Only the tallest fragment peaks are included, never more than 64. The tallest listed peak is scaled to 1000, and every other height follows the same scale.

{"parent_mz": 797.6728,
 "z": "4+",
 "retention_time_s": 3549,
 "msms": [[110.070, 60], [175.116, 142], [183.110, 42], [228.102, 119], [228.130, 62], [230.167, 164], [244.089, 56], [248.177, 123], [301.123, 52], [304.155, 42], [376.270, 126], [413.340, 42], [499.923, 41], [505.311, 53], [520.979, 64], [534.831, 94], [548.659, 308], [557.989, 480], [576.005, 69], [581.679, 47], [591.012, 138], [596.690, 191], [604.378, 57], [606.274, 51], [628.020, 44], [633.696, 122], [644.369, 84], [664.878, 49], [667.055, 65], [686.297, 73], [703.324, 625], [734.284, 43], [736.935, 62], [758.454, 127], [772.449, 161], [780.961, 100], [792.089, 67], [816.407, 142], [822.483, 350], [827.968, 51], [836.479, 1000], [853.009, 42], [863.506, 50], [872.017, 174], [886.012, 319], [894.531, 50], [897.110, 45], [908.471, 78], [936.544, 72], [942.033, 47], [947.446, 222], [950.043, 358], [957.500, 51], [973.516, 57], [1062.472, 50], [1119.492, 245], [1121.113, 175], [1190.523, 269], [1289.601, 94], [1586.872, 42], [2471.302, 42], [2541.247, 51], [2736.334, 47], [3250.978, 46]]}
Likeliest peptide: (tmt)-IK(tmt)EIRESTGAQVQVAGDMLPNSTER
Match confidence: 99%
PTMs: a TMT 6/10/11-plex tag on the N-terminus and a TMT 6/10/11-plex tag on K2 | Molecular formula: C129[13C]8H233N37[15N]2O45S | Explained intensity: 61% | Bond coverage: 14 of 24 | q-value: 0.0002 | Precursor neutral mass: 3186.662 Da
Ion assignments: 175.116 is y1; 228.130 is internal-QV; 230.167 is intact tag; 244.089 is internal-AGD; 304.155 is y2; 557.989 is b11+++; 591.012 is b12+++; 606.274 is y5; 633.696 is b13+++; 686.297 is y6-NH3; 703.324 is y6; 736.935 is b9++; 772.449 is b10++; 816.407 is y7; 827.968 is b11-NH3++; 836.479 is b11++; 886.012 is b12++; 947.446 is y8; 950.043 is b13++; 1062.472 is y9; 1119.492 is y10; 1121.113 is b17++; 1190.523 is y11; 1289.601 is y12

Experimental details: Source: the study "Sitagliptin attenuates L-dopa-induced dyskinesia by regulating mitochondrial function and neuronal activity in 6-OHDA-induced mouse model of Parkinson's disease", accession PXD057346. The biological material was derived from Mus musculus. The proteins were cleaved with trypsin. These are HCD spectra acquired on Orbitrap Exploris 240.